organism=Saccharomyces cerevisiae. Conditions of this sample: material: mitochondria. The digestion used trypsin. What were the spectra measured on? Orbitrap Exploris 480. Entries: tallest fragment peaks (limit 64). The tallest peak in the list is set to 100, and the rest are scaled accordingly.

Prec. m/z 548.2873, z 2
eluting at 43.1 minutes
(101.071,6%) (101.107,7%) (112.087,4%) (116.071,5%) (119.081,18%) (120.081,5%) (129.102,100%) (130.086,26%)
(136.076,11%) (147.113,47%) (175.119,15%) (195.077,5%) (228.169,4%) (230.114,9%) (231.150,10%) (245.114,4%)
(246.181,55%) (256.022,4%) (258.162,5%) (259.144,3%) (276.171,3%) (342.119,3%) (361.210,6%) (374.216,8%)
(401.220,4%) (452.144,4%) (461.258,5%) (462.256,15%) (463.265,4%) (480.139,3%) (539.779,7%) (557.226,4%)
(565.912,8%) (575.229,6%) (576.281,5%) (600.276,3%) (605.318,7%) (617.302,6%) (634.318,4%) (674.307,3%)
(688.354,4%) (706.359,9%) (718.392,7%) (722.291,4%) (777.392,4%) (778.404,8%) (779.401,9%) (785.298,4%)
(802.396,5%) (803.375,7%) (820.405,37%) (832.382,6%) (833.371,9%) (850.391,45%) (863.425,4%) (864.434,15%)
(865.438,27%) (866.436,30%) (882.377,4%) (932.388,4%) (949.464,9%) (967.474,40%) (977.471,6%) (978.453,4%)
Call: KFNTE[Methyl]TDVK
Confidence: strong, 90%
Competing matches: none close
Elemental formula: C48H78N12O17
Matched intensity: 63%
Cleavages seen: 8 of 8
Neutral mass: 1094.560 Da
Identified fragments: 147.113 is y1 +K, 246.181 is y2 +V, 361.210 is y3 +D, 462.256 is y4 +T, 605.318 is y5 +E[Methyl], 706.359 is y6 +T, 820.405 is y7 +N, 967.474 is y8 +F, 276.171 is b2 +KF, 634.318 is b5 +NTE[Methyl], 850.391 is b7 +TD, 949.464 is b8 +V, 129.102 is y1-H2O, 130.086 is y1-NH3, 228.169 is y2-H2O, 688.354 is y6-H2O, 802.396 is y7-H2O, 803.375 is y7-NH3, 258.162 is b2-H2O, 259.144 is b2-NH3, 832.382 is b7-H2O, 833.371 is b7-NH3, 101.107 is a1, 539.779 is parent-NH3++, 245.114 is int TE[Methyl], 120.081 is imm(F)